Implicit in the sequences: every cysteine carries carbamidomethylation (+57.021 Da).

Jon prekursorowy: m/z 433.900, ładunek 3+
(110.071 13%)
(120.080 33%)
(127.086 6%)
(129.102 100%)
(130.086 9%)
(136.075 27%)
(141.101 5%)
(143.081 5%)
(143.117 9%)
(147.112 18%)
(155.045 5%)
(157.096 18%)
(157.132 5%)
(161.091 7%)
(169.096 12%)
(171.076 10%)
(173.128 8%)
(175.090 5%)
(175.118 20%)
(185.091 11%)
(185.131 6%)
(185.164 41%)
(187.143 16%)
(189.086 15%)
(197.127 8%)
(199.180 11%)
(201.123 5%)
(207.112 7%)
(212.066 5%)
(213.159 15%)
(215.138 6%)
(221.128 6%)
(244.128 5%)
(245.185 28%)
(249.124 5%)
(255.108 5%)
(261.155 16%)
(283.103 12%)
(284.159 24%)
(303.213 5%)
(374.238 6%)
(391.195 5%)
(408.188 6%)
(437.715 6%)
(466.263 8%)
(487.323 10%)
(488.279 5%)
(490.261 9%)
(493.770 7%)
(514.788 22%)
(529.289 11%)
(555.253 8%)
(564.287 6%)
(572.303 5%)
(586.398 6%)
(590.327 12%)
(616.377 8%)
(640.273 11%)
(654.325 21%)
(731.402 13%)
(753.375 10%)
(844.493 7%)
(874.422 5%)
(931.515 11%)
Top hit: GVDPSLDKEALR (confidence 99%)
Formula: C55H94N16O20 | Monoisotopic mass: 1298.6830 Da | Residues the ladder does not order: G1-V2, E9-L11
Peak labels:
(110.071 13%) "none"
(120.080 33%) "none"
(127.086 6%) "none"
(129.102 100%) "a2"
(130.086 9%) "none"
(136.075 27%) "none"
(141.101 5%) "none"
(143.081 5%) "none"
(143.117 9%) "none"
(147.112 18%) "none"
(155.045 5%) "none"
(157.096 18%) "b2"
(157.132 5%) "none"
(161.091 7%) "none"
(169.096 12%) "none"
(171.076 10%) "none"
(173.128 8%) "none"
(175.090 5%) "none"
(175.118 20%) "y1"
(185.091 11%) "none"
(185.131 6%) "none"
(185.164 41%) "none"
(187.143 16%) "none"
(189.086 15%) "none"
(197.127 8%) "none"
(199.180 11%) "none"
(201.123 5%) "none"
(207.112 7%) "none"
(212.066 5%) "none"
(213.159 15%) "none"
(215.138 6%) "none"
(221.128 6%) "none"
(244.128 5%) "a3"
(245.185 28%) "none"
(249.124 5%) "none"
(255.108 5%) "none"
(261.155 16%) "none"
(283.103 12%) "none"
(284.159 24%) "none"
(303.213 5%) "none"
(374.238 6%) "none"
(391.195 5%) "none"
(408.188 6%) "none"
(437.715 6%) "none"
(466.263 8%) "y8 2+"
(487.323 10%) "none"
(488.279 5%) "y4"
(490.261 9%) "none"
(493.770 7%) "none"
(514.788 22%) "y9 2+"
(529.289 11%) "none"
(555.253 8%) "none"
(564.287 6%) "none"
(572.303 5%) "y10 2+"
(586.398 6%) "none"
(590.327 12%) "none"
(616.377 8%) "y5"
(640.273 11%) "none"
(654.325 21%) "none"
(731.402 13%) "y6"
(753.375 10%) "none"
(844.493 7%) "y7"
(874.422 5%) "none"
(931.515 11%) "y8"

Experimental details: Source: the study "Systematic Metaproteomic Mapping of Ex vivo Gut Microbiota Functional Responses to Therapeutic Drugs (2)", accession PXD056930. Sample conditions: organism: human gut metagenome; material: feces (ex vivo cultured gut microbiota). Cleavage enzyme: trypsin. Mass spectrometer: Orbitrap Exploris 480. Fragmentation method: HCD.